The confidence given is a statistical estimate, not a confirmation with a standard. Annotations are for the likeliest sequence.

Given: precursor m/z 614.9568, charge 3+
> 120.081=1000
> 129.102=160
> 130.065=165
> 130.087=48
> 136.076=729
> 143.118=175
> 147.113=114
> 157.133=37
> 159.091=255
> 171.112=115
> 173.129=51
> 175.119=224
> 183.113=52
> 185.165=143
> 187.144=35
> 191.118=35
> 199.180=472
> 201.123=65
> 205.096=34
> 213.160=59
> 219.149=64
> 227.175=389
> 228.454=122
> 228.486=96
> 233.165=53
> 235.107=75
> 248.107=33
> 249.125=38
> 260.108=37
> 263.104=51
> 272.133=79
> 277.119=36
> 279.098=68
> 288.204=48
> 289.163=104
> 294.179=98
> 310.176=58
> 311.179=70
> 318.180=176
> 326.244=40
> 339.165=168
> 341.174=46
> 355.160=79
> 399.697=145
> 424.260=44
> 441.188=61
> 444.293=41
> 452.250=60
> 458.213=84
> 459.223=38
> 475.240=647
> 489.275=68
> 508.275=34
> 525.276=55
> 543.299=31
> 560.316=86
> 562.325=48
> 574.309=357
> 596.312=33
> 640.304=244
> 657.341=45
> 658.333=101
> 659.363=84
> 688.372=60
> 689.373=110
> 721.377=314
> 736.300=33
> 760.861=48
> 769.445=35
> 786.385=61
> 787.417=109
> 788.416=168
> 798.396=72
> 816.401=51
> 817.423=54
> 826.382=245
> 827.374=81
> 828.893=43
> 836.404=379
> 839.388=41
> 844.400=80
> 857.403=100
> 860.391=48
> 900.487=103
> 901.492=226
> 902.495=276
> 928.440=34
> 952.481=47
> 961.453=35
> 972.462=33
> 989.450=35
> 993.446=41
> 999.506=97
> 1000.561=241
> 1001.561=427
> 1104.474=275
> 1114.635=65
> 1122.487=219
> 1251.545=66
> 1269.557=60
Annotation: 175.119 -> y1 | 289.163 -> y2 | 475.240 -> y3 | 574.309 -> y4 | 721.377 -> y5 | 836.404 -> y6 | 828.893 -> y12^2 | 857.403 -> y13^2 | 844.400 -> b7 | 1122.487 -> b9 | 1269.557 -> b10 | 272.133 -> y2-17 | 458.213 -> y3-17 | 525.276 -> b5-18 | 640.304 -> b6-18 | 826.382 -> b7-18 | 827.374 -> b7-17 | 989.450 -> b8-18 | 1104.474 -> b9-18 | 1251.545 -> b10-18 | 816.401 -> a7 | 173.129 -> internal-SL-28 | 183.113 -> internal-SL-18 | 201.123 -> internal-SL | 235.107 -> internal-DF-28 | 263.104 -> internal-DF | 279.098 -> internal-YD | 120.081 -> immonium F | 136.076 -> immonium Y | 159.091 -> immonium W
Proposed peptide: EGSLRDWYDFVWNR - 0.99
Elemental formula: C85H115N23O24 | Explained intensity: 48% | Source protein: Germinal-center associated nuclear protein (MCM3AP, O60318) | Location: 713-726

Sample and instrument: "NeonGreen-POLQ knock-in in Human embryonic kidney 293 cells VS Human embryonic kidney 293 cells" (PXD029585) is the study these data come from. Organism of origin: Homo sapiens. Pull-down of endogenously NeonGreen-tagged DNA polymerase theta (Polθ) from nuclear extracts of HEK-293T knock-in cells to identify its binding partners, compared with the same beads incubated in extracts of untagged parental HEK cells. The study addresses how Polθ repairs DNA double-strand breaks in mitosis and interacts with homologous recombination proteins; three independent experiments were analysed. The sample: strain: HEK-293T; material: nuclear extract; extract: mNeonGreen-Trap immunoprecipitation. Digestion was done with trypsin. Instrument: Orbitrap Exploris 480, HCD.